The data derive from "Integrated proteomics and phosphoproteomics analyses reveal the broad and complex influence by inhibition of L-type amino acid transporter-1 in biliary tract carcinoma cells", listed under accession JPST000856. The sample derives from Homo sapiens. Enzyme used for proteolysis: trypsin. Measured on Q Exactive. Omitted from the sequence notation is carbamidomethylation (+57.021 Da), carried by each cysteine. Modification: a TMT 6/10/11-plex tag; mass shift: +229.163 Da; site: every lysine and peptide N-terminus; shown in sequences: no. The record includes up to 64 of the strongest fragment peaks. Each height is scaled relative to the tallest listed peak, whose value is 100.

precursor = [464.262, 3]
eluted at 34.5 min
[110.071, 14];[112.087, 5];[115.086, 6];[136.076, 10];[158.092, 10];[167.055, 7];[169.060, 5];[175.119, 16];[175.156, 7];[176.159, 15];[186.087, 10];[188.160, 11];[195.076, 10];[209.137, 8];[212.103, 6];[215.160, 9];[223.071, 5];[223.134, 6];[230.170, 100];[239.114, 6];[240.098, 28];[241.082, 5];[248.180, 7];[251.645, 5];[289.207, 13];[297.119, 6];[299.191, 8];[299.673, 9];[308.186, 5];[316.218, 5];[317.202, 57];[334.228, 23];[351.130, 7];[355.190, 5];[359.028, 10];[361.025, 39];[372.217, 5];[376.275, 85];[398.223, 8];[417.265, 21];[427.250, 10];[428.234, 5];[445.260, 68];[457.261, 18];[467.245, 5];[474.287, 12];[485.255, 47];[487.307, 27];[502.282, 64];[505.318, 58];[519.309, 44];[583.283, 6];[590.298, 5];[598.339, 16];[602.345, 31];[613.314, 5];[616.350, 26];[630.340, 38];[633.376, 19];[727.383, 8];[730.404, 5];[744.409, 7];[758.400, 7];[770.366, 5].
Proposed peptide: SQGQQQEK
How sure: 99%
Calculated monoisotopic mass: 1389.7618 Da
Explained intensity: 64%
Measured neutral mass: 1389.764 Da
Order not fixed by the main ion series: none
Peak annotations:
mz,ion
158.092,QG-CO internal
186.087,QG internal
230.170,whole tag
289.207,a1
308.186,y3-H2O²⁺
317.202,b1
372.217,y4-H2O²⁺
376.275,y1
417.265,a2
427.250,b2-H2O
428.234,b2-NH3
445.260,b2
474.287,a3
485.255,b3-NH3
487.307,y2-H2O
502.282,b3
505.318,y2
602.345,a4
613.314,b4-NH3
616.350,y3-NH3
630.340,b4
633.376,y3
730.404,a5
744.409,y4-NH3
758.400,b5